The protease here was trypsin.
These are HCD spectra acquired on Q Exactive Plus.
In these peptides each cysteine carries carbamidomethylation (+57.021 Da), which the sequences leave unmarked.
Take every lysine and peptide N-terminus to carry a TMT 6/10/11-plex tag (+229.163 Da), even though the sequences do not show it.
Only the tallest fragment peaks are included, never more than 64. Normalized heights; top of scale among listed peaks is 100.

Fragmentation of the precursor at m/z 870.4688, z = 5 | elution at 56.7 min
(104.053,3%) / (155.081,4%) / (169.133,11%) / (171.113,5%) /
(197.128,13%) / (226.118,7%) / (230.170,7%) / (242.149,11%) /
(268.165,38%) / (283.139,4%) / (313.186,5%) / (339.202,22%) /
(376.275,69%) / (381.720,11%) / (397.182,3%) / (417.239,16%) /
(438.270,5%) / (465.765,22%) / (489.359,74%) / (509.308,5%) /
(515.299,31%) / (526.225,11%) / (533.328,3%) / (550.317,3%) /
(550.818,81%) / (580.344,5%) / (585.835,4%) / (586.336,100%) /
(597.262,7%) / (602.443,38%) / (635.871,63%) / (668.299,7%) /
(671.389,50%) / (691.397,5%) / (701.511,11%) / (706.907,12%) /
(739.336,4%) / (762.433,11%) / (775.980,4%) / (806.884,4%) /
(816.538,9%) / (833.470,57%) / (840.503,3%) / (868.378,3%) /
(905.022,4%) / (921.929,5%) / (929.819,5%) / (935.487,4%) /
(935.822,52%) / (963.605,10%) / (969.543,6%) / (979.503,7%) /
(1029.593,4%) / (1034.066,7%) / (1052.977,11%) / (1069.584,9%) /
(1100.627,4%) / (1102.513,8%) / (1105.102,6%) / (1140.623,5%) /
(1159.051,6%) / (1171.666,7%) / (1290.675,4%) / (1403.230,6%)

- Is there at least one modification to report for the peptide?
  None.

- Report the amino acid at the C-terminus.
  The residue is lysine (K).

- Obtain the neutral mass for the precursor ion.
  (m/z − 1.00728) × 5 = 4347.308 Da.

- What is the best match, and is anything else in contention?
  {"FGVSAAAPVAAVAAMPGAGGGEAAAEEEEKTEFDVILK": "99%"}

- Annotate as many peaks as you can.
    104.05 M immonium
  155.08 int PG
  169.13 int PV-CO
  171.11 int VA
  197.13 int PV
  226.12 int PGA
  230.17 whole tag
  242.15 int VAA
  268.17 int APV
  283.14 int PGAG
  313.19 int AAVA
  339.20 int AAPV
  376.28 y1+
  397.18 int PGAGGG
  438.27 int PVAAV
  489.36 y2+
  509.31 int PVAAVA
  533.33 b3+
  602.44 y3+
  691.40 b5+
  701.51 y4+
  762.43 b6+
  775.98 y9++
  816.54 y5+
  833.47 b7+
  840.50 y10++
  905.02 y11++
  935.82 y23+++
  963.61 y6+
  969.54 y12++
  979.50 y24+++
  1029.59 b9+
  1034.07 y13++
  1069.58 y14++
  1100.63 b10+
  1105.10 y15++
  1140.62 y16++
  1171.67 b11+
  1290.68 y20++
  1403.23 y23++

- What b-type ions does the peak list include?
  b3, b5, b6, b7, b9, b10 and b11.